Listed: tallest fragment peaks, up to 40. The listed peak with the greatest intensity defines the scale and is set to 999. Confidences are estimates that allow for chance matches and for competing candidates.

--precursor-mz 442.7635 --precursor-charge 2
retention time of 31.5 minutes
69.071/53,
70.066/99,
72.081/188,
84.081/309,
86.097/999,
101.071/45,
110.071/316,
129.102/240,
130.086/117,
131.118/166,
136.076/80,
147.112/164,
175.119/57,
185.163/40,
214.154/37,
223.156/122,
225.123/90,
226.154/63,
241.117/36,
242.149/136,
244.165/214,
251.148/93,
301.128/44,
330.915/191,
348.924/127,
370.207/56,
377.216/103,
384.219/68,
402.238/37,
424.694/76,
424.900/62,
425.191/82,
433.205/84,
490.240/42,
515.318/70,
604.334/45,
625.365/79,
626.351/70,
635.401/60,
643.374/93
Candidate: IQQIGTPK
Match confidence: 99%
Mods: none; Formula: C39H69N11O12; Mass error: -0.3 ppm; Bonds covered: 4 of 7; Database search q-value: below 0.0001; Source protein: Multiple sugar-binding transporter ATP-binding protein (BATR1942_17375, A0ABN3ZJE3)
Ions assigned: 147.112 -> y1+ +K | 244.165 -> y2+ +P | 515.318 -> y5+ +IGT | 643.374 -> y6+ +Q | 242.149 -> b2+ +IQ | 370.207 -> b3+ +Q | 129.102 -> y1-H2O+ | 130.086 -> y1-NH3+ | 226.154 -> y2-H2O+ | 384.219 -> y4-H2O+ | 625.365 -> y6-H2O+ | 626.351 -> y6-NH3+ | 377.216 -> y7-H2O++ | 225.123 -> b2-NH3+ | 214.154 -> a2+ | 70.066 -> P immonium | 84.081 -> K-NH3 immonium | 86.097 -> L/I immonium | 101.071 -> Q immonium

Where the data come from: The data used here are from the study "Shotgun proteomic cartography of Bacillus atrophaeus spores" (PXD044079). The analysed material came from Bacillus atrophaeus ATCC 9372. Recorded for this sample: strain: ATCC 9372; material: spores; extract: SDS-PAGE single band, trypsin digest. Enzyme: trypsin. The experiment used Q Exactive HF as its mass spectrometer.